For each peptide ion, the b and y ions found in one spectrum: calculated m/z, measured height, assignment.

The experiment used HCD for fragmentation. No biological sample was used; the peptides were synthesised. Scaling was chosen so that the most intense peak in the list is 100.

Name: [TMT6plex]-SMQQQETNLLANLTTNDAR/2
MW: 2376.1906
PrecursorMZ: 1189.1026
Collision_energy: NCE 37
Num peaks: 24
175.119 20 y1
246.156 100 y2
317.202 29 b1
361.183 7 y3
448.243 29 b2
475.226 4 y4
576.301 40 b3
677.321 14 y6
704.360 26 b4
790.405 9 y7
832.418 18 b5
904.448 11 y8
961.461 18 b6
975.485 18 y9
1062.509 7 b7
1088.569 14 y10
1176.552 15 b8
1201.654 6 y11
1289.636 13 b9
1315.696 5 y12
1402.720 7 b10
1416.744 8 y13
1545.787 4 y14
1673.845 2 y15

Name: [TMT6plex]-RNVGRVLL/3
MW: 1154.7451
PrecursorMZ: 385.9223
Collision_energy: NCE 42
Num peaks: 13
132.102 63 y1
193.639 67 b1^2
245.186 23 y2
250.661 50 b2^2
300.195 17 b3^2
328.706 57 b4^2
344.254 60 y3
385.748 100 y7^2
406.756 17 b5^2
456.290 10 b6^2
557.377 80 y5
656.404 60 b4
770.488 33 y7

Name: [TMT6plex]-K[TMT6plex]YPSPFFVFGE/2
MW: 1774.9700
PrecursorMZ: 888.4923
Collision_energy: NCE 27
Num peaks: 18
148.060 2 y1
205.082 3 y2
352.150 10 y3
451.219 3 y4
587.428 6 b1
589.852 18 b6^2
598.287 1 y5
663.387 66 b7^2
712.921 100 b8^2
750.491 6 b2
786.455 33 b9^2
814.966 12 b10^2
842.408 2 y7
934.576 3 b4
1026.493 1 y9
1178.697 2 b6
1325.766 2 b7
1424.834 1 b8

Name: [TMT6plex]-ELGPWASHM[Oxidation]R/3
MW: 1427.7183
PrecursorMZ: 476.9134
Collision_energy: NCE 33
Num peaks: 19
175.119 3 y1
230.110 4 y3^2
273.626 8 y4^2
309.145 5 y5^2
322.154 4 y2
359.213 9 b1
450.711 3 y7^2
459.213 7 y3
472.297 10 b2
479.222 1 y8^2
529.318 100 b3
546.245 19 y4
554.293 9 b8^2
617.282 19 y5
626.371 4 b4
803.362 5 y6
812.450 8 b5
883.488 2 b6
970.520 1 b7

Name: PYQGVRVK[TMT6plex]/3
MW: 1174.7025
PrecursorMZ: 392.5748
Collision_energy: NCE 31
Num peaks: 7
261.123 4 b2
376.276 18 y1
394.271 18 y5^2
458.301 56 y6^2
475.344 5 y2
539.832 100 y7^2
787.535 1 y5

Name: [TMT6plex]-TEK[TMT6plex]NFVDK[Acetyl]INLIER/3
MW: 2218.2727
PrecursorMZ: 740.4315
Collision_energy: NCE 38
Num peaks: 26
175.119 100 y1
304.162 14 y2
331.218 14 b1
409.263 12 b3^2
417.246 12 y3
460.260 17 b2
466.284 32 b4^2
530.330 8 y4
539.818 33 b5^2
589.353 25 b6^2
644.373 23 y5
644.867 2 y10^2
646.866 71 b7^2
731.919 35 b8^2
757.457 14 y6
788.461 11 b9^2
845.482 14 b10^2
880.517 5 y12^2
927.562 42 y7
931.561 3 b4
1023.088 7 b13^2
1042.589 18 y8
1141.658 7 y9
1288.726 4 y10
1292.725 3 b7
1402.769 2 y11